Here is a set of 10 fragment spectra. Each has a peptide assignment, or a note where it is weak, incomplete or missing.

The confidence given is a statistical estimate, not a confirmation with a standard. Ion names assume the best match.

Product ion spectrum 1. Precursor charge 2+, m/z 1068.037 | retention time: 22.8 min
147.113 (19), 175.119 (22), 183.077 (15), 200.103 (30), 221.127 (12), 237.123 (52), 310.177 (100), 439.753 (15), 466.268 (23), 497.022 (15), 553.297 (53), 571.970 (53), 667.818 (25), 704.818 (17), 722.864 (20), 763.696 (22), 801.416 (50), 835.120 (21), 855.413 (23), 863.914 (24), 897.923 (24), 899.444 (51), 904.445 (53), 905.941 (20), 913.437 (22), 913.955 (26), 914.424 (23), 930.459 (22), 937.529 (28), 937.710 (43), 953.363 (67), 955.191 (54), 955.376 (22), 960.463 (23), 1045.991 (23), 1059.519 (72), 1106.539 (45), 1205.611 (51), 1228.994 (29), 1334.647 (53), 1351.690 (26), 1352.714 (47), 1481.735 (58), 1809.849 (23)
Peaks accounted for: 147.11 [y1 +K], 310.18 [y2 +Y], 466.27 [y4 +GV], 553.30 [y5 +S], 801.42 [y7 +TF], 930.46 [y8 +E], 1351.69 [y11 +H(cam)KV], 904.45 [y15++], 200.10 [b2 +AQ], 1106.54 [b9], 1205.61 [b10 +V], 1334.65 [b11 +E], 667.82 [b11++], 863.91 [b15++], 913.44 [b16++ +V], 183.08 [b2-NH3], 855.41 [b15-NH3++], 1059.52 [prec-NH3++]
Top candidate: AQQNNVEH(cam)KVETFSGVYK
Assignment confidence: tentative, 45%
Not ruled out: AQQNNVEHK(cam)VETFSGVYK - doubtful, 30%; other - doubtful, 25%
Precursor neutral mass: 2134.059 Da

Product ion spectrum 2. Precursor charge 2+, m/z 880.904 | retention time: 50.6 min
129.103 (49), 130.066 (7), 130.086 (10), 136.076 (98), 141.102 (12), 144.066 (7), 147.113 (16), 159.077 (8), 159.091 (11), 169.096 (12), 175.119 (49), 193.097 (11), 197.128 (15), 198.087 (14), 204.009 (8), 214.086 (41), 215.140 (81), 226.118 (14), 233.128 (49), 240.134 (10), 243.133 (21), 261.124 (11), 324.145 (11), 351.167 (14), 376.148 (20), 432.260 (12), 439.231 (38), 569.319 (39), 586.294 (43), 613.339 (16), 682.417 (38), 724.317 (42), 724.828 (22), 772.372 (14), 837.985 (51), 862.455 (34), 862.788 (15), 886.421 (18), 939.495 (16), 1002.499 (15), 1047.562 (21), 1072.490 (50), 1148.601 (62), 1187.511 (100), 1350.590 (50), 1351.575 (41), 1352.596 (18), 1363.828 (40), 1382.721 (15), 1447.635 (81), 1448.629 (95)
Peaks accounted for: 175.12 [y1 +R], 439.23 [y3 +YT], 586.29 [y4 +F], 772.37 [y5 +W], 886.42 [y6 +N], 1072.49 [y7 +E(cam)], 1187.51 [y8 +D], 1350.59 [y9 +Y], 1447.64 [y10 +P], 724.32 [y10++], 243.13 [b2 +EL], 215.14 [a2], 141.10 [int. AP-CO], 169.10 [int. AP], 233.13 [int. PY-CO], 261.12 [int. PY], 376.15 [int. PYD], 136.08 [Imm-Y], 159.09 [Imm-W], 1448.63 [y10 13C]
Top candidate: ELAPYDE(cam)NWFYTR
Assignment confidence: leaning, 75%
Not ruled out: other - doubtful, 25%
Precursor neutral mass: 1759.793 Da

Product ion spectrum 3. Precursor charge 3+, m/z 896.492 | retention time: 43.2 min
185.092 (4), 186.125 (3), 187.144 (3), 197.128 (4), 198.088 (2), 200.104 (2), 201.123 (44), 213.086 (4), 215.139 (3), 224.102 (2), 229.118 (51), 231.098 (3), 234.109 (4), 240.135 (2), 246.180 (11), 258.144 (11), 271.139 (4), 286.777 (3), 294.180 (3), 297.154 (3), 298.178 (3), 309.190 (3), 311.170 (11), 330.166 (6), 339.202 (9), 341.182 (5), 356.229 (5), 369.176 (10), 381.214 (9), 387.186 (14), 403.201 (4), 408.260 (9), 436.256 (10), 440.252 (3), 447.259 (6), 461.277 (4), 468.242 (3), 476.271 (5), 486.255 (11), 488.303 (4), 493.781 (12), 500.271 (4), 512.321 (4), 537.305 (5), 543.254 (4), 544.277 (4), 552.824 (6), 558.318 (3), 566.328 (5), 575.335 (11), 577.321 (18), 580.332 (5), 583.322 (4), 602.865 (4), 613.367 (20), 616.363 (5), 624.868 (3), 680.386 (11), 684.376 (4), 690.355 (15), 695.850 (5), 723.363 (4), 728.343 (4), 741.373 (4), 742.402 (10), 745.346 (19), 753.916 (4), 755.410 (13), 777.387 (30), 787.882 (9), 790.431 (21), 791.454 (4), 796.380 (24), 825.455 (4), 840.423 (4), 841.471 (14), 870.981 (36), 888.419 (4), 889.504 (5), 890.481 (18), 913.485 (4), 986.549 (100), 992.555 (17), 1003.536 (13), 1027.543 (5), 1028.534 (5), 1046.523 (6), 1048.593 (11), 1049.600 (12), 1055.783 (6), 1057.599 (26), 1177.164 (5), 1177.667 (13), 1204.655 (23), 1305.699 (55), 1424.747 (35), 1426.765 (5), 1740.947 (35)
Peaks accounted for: 246.18 [y2 +VK], 476.27 [y4 +TE], 577.32 [y5 +T], 790.43 [y7 +NV], 889.50 [y8 +V], 986.55 [y9 +P], 493.78 [y9++], 1057.60 [y10 +A], 1204.66 [y11 +F], 1305.70 [y12 +T], 436.26 [y8-H2O++], 1740.95 [y17-CH4SO], 890.48 [prec-H2O+++], 240.14 [int. TGV-H2O], 258.14 [int. TGV], 311.17 [int. PVN], 330.17 [int. VET], 387.19 [int. VETG], 403.20 [int. GM(ox)VV], 447.26 [int. VVTF]
Top candidate: RVETGVLKPGM(ox)VVTFAPVNVTTEVK
Assignment confidence: leaning, 75%
Not ruled out: RVETGVLKP(ox)GMVVTFAPVNVTTEVK - doubtful, 5%; other - doubtful, 20%
Precursor neutral mass: 2686.454 Da

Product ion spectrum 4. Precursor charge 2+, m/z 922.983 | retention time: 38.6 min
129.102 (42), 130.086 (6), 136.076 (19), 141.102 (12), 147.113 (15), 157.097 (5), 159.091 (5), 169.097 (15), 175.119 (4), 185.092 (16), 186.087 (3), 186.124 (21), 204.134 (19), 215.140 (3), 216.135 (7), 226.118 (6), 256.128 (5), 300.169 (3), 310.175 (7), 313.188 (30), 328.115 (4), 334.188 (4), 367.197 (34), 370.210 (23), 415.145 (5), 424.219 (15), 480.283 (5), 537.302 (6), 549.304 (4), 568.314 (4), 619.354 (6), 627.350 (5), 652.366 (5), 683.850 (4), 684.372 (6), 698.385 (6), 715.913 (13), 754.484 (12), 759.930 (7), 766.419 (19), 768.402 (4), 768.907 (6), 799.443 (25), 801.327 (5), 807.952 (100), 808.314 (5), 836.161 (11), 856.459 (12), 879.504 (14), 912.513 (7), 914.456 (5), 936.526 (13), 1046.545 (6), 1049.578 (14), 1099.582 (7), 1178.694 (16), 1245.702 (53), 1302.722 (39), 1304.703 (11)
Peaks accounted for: 147.11 [y1 +K], 310.18 [y2 +Y], 367.20 [y3 +G], 480.28 [y4 +L], 627.35 [y5 +F], 698.39 [y6 +A], 799.44 [y7 +T], 912.51 [y8 +L], 1049.58 [y9 +H], 1245.70 [y11 +PV], 715.91 [y12++ +K(cam)], 807.95 [y14++ +PS], 328.12 [b3 +DDP], 415.15 [b4 +S], 1046.55 [b9], 768.40 [b14++], 129.10 [y1-H2O], 130.09 [y1-NH3], 856.46 [y15-H2O++], 914.46 [prec-NH3++], 157.10 [int. PS-CO], 185.09 [int. PS], 215.14 [int. LT], 334.19 [int. PVH], 370.21 [int. PSK(cam)], 619.35 [int. PVHLTA], 136.08 [Imm-Y], 768.91 [b14++ 13C]
Top candidate: DDPSK(cam)PVHLTAFLGYK
Assignment confidence: leaning, 70%
Not ruled out: other - doubtful, 30%
Precursor neutral mass: 1843.951 Da

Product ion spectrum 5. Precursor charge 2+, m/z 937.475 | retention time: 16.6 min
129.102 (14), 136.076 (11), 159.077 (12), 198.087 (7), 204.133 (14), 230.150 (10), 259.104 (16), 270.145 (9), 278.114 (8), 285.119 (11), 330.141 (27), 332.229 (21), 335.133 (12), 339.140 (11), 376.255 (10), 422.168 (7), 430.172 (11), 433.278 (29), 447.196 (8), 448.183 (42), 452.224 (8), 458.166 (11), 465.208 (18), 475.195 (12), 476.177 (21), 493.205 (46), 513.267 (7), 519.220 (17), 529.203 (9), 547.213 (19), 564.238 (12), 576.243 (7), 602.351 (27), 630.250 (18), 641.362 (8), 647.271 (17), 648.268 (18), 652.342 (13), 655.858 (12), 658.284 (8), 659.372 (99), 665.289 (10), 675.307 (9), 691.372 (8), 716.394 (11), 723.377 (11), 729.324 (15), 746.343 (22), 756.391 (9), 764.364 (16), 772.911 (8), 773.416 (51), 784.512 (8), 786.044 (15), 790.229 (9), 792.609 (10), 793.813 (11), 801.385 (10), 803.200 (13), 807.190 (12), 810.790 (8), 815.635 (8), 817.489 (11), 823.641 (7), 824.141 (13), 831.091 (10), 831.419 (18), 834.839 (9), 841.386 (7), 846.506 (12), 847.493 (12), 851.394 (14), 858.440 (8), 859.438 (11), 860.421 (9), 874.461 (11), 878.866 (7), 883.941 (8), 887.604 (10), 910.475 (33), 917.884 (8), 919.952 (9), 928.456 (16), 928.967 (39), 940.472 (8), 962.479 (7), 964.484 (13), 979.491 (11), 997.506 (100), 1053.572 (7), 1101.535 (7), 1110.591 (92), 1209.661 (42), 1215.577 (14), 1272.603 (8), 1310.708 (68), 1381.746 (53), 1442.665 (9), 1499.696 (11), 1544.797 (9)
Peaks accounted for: 332.23 [y2 +K(cam)K], 433.28 [y3 +T], 659.37 [y5 +PE], 773.42 [y6 +N], 910.48 [y7 +H], 997.51 [y8 +S], 1110.59 [y9 +I], 1209.66 [y10 +V], 1310.71 [y11 +T], 655.86 [y11++], 1381.75 [y12 +A], 691.37 [y12++], 1544.80 [y13 +Y], 772.91 [y13++], 858.44 [y15++ +GN], 159.08 [b2 +AS], 330.14 [b4 +GN], 493.21 [b5 +Y], 564.24 [b6 +A], 665.29 [b7 +T], 764.36 [b8 +V], 964.48 [b10 +IS], 1101.54 [b11 +H], 1215.58 [b12 +N], 129.10 [y1-H2O], 641.36 [y5-H2O], 756.39 [y6-NH3], 979.49 [y8-H2O], 198.09 [b3-H2O], 475.20 [b5-H2O], 476.18 [b5-NH3], 547.21 [b6-NH3], 648.27 [b7-NH3], 746.34 [b8-H2O], 859.44 [b9-H2O], 860.42 [b9-NH3], 465.21 [a5], 928.97 [prec-NH3++], 259.10 [int. SGN], 278.11 [int. NY], 335.13 [int. GNY], 339.14 [int. SHN], 422.17 [int. SGNY], 452.22 [int. ISHN], 513.27 [int. PETK(cam)], 136.08 [Imm-Y]
Top candidate: ASGNYATVISHNPETK(cam)K
Assignment confidence: leaning, 65%
Not ruled out: ASGNYATVISHNPETKK(cam) - doubtful, 10%; other - doubtful, 25%
Precursor neutral mass: 1872.935 Da

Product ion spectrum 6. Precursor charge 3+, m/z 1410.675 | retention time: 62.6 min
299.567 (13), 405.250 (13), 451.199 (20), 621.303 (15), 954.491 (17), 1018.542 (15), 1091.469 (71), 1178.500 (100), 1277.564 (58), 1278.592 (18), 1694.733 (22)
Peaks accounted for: 451.20 [y4], 621.30 [y6 +GI], 1091.47 [y10], 1178.50 [y11 +S], 1277.56 [y12 +V], 405.25 [b3 +KYL], 1018.54 [b9], 954.49 [b17++]
Top candidate: KYLPVGC(cam)VTFQNISSNVLEESAVSDDVVSPDEEGIC(cam)SGK with an M+1 precursor
Assignment confidence: tentative, 60%
Not ruled out: other - tentative, 40%
Precursor neutral mass: 4229.003 Da (M+1 peak)

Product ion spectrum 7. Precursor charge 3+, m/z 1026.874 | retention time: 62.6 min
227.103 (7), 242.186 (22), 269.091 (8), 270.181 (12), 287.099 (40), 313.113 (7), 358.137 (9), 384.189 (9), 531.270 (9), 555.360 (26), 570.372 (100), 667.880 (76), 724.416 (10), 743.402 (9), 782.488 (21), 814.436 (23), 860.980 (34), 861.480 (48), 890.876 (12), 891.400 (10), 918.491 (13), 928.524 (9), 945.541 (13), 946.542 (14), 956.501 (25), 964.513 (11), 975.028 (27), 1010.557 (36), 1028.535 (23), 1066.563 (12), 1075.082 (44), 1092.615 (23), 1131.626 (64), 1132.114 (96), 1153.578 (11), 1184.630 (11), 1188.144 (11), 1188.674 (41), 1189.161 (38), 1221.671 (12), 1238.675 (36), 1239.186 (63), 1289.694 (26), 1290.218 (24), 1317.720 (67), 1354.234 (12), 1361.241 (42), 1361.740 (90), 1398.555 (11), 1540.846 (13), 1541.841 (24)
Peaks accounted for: 570.37 [y4], 667.88 [y11++], 724.42 [y12++ +L], 860.98 [y14++ +C(cam)I], 918.49 [y15++ +D], 975.03 [y16++ +L], 1010.56 [y17++ +A], 1075.08 [y18++ +E], 1131.63 [y19++ +L], 1188.14 [y20++ +L], 1238.68 [y21++ +T], 1317.72 [y23++ +GT], 1361.24 [y24++ +S], 287.10 [b3 +DGN], 358.14 [b4 +A], 1066.56 [y18-NH3++], 269.09 [b3-H2O], 861.48 [y14++ 13C], 1239.19 [y21++ 13C], 1361.74 [y24++ 13C]
Top candidate: DGNASGTTLLEALDC(cam)ILPPTRPTDK(cam)PLR
Assignment confidence: leaning, 70%
Not ruled out: other - doubtful, 30%
Precursor neutral mass: 3077.600 Da

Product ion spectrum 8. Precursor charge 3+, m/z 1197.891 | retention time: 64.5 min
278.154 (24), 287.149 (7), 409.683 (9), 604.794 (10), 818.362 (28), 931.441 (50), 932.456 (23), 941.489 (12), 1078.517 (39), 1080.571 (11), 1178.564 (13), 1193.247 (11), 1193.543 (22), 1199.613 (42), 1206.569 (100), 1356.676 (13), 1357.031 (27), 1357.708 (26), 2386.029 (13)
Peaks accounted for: 278.15 [y2 +MK], 941.49 [y8], 1193.54 [y21++], 818.36 [b6], 409.68 [b6++], 931.44 [b7 +L], 1078.52 [b8 +F], 1206.57 [b9 +Q]
Top candidate: (cam)-FRC(cam)PEALFQPSFLGMESC(cam)GIHETTFNSIMK
Assignment confidence: doubtful, 35%
Not ruled out: other - leaning, 65%
Precursor neutral mass: 3590.651 Da

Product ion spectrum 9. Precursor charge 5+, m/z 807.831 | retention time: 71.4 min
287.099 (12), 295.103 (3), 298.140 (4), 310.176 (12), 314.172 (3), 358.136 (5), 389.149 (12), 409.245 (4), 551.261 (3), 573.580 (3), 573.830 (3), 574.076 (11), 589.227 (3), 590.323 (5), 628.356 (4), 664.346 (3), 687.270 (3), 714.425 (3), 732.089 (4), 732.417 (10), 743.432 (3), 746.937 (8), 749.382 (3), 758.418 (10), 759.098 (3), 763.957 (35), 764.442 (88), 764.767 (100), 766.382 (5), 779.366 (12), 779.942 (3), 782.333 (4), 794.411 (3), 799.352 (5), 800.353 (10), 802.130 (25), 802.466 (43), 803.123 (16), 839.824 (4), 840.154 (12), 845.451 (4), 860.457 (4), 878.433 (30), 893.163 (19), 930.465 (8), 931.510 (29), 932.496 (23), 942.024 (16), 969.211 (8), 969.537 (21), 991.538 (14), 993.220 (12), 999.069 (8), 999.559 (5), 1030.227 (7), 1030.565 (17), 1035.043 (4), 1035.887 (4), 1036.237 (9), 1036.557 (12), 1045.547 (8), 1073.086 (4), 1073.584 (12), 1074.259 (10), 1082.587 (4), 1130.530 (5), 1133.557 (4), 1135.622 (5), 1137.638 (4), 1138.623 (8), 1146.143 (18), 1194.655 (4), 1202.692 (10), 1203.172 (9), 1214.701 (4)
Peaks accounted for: 310.18 [y2 +YK], 409.25 [y3 +V], 763.96 [y12++], 732.09 [y18+++], 1146.14 [y19++ +P], 764.44 [y19+++], 1202.69 [y20++ +L], 802.13 [y20+++], 839.82 [y21+++ +I], 893.16 [y22+++ +C(cam)], 931.51 [y23+++ +D], 969.21 [y24+++ +L], 1035.89 [y26+++ +EA], 1073.58 [y27+++ +L], 287.10 [b3 +DGN], 358.14 [b4 +A], 930.47 [b10], 1130.53 [b12 +EA], 845.45 [y7-NH3], 1137.64 [y19-NH3++], 687.27 [b8-NH3], 799.35 [b9-H2O], 800.35 [b9-NH3], 314.17 [int. LEA], 389.15 [int. LDC(cam)], 802.47 [y20+++ 13C]
Top candidate: DGNASGTTLLEALDC(cam)ILPPTRPTDK(cam)PLRLPLQDVYK
Assignment confidence: doubtful, 20%
Not ruled out: DGNASGTTLLEALDC(cam)ILPPTRPTDKPLRLPLQD(cam)VYK - doubtful, 10%; other - leaning, 70%
Precursor neutral mass: 4034.119 Da

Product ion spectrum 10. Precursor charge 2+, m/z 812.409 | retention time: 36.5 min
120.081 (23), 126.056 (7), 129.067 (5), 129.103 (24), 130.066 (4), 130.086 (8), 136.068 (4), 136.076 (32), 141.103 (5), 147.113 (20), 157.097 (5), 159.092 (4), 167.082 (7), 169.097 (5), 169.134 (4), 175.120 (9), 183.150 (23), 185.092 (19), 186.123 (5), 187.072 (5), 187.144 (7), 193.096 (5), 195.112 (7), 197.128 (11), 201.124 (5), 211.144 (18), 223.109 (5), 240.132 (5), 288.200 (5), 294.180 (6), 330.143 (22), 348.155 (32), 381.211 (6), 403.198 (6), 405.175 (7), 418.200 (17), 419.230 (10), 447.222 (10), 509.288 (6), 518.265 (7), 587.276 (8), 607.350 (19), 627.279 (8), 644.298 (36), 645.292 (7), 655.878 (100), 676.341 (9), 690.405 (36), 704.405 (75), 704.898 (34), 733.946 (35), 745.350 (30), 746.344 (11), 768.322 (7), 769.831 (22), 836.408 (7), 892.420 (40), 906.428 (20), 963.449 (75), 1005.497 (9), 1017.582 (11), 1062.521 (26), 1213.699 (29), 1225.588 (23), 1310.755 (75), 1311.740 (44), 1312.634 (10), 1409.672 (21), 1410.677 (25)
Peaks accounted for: 175.12 [y1 +R], 418.20 [y3 +GE(cam)], 644.30 [y5 +PE], 745.35 [y6 +T], 892.42 [y7 +F], 963.45 [y8 +A], 1062.52 [y9 +V], 1225.59 [y10 +Y], 1312.63 [y11 +S], 1409.67 [y12 +P], 627.28 [y5-NH3], 197.13 [b2-H2O], 294.18 [b3-H2O], 381.21 [b4-H2O], 187.14 [a2], 330.14 [int. PSY-H2O], 348.16 [int. PSY], 419.23 [int. VAFT], 447.22 [int. PSYV], 518.27 [int. PSYVA], 120.08 [Imm-F], 136.08 [Imm-Y], 1410.68 [y12 13C]
Top candidate: ITPSYVAFTPEGE(cam)R
Assignment confidence: leaning, 65%
Not ruled out: ITPSYVAFTPE(cam)GER - doubtful, 5%; other - doubtful, 30%
Precursor neutral mass: 1622.803 Da

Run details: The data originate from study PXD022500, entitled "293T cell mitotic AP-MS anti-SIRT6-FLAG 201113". Sample organism: Homo sapiens. Sample details: strain: HEK293T; material: cells; treatment: paclitaxel (mitotic arrest); time: mitosis; medium: DMEM with 10% fetal bovine serum; extract: anti-FLAG immunoprecipitation, in-gel digest. Protein digestion was performed with trypsin. The mass spectrometer used was Q Exactive HF, with HCD as the fragmentation method.